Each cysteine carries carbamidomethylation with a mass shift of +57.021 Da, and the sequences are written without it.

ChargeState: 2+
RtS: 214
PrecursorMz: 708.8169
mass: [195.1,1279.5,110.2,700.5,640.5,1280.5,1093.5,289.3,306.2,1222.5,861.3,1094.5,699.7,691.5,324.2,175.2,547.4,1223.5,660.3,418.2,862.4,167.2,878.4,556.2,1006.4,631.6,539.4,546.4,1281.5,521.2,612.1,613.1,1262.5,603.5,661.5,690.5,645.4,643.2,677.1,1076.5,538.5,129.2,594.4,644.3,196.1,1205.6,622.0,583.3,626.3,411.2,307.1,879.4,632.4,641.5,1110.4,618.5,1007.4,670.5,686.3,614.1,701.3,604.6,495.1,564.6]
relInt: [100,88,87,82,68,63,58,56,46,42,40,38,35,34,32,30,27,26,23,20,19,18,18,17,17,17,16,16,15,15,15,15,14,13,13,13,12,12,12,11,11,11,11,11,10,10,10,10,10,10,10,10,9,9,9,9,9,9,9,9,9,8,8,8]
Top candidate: HGESQW[Dioxidation]NKENR
Certainty: 90%
PTMs: dioxidation on W6
Chemical formula: C57H85N21O22
Share of listed intensity explained: 61%
Taxon: Escherichia coli
Neutral mass: 1415.619 Da
Order taken from the database: none
Peak identities:
  167.2 a_2
  175.2 y_1
  195.1 b_2
  289.3 y_2
  306.2 b_3-H2O
  324.2 b_3
  411.2 b_4
  418.2 y_3
  521.2 b_5-H2O
  539.4 b_5
  546.4 y_4
  547.4 y_8++
  622.0 b_10++
  640.5 y_10++
  660.3 y_5
  661.5 y_5 isotope
  699.7 parent-H2O++
  878.4 y_6
  879.4 y_6 isotope
  1006.4 y_7
  1007.4 y_7 isotope
  1076.5 y_8-NH3
  1093.5 y_8
  1094.5 y_8 isotope
  1110.4 b_9-H2O
  1205.6 y_9-NH3
  1222.5 y_9
  1223.5 y_9 isotope
  1279.5 y_10
  1280.5 y_10 isotope

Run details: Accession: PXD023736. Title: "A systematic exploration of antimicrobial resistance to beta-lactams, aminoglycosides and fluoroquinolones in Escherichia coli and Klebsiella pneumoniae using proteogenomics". The analysed material came from Escherichia coli. The sample was digested using trypsin. The instrument was Orbitrap Fusion Lumos, and the fragmentation method was HCD. Low-resolution MS/MS; allow 0.5 m/z on fragment masses.